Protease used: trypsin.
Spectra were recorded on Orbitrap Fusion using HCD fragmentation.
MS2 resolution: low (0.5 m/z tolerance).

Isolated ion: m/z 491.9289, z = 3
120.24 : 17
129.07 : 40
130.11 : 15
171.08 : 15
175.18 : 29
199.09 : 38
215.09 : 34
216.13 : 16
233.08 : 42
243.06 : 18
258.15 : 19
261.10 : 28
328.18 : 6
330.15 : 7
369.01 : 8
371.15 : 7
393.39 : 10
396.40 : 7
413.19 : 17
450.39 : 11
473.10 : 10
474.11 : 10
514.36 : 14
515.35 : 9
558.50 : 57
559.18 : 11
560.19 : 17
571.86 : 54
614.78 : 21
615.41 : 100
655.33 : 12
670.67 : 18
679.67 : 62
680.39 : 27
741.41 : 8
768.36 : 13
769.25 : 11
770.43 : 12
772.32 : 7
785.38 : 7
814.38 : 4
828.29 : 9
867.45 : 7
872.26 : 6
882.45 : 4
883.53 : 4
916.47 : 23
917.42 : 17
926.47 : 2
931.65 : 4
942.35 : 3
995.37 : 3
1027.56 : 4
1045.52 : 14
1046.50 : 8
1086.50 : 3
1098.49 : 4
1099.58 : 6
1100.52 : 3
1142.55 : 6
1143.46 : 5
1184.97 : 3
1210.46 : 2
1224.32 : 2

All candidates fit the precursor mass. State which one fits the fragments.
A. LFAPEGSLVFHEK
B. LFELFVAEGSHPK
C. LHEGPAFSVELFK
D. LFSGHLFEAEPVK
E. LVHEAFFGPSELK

Choose A, LFAPEGSLVFHEK. The b and y ions that match come to 12 for A, 4 for B, 1 for C, 6 for D and 4 for E.

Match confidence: very high
Peak assignments: 120.24 [imm(F)] | 129.07 [y1-H2O] | 215.09 [b4++] | 233.08 [a2] | 243.06 [b2-H2O] | 258.15 [y2-H2O or y6+++] | 261.10 [b2] | 330.15 [y5++] | 413.19 [y3] | 514.36 [y9-H2O++] | 560.19 [y4] | 571.86 [y10++] | 615.41 [b6] | 655.33 [b12-H2O++] | 772.32 [y6] | 916.47 [y8] | 917.42 [y8 iso1] | 1027.56 [y9-H2O] | 1045.52 [y9] | 1046.50 [y9 iso1] | 1142.55 [y10] | 1143.46 [y10 iso1]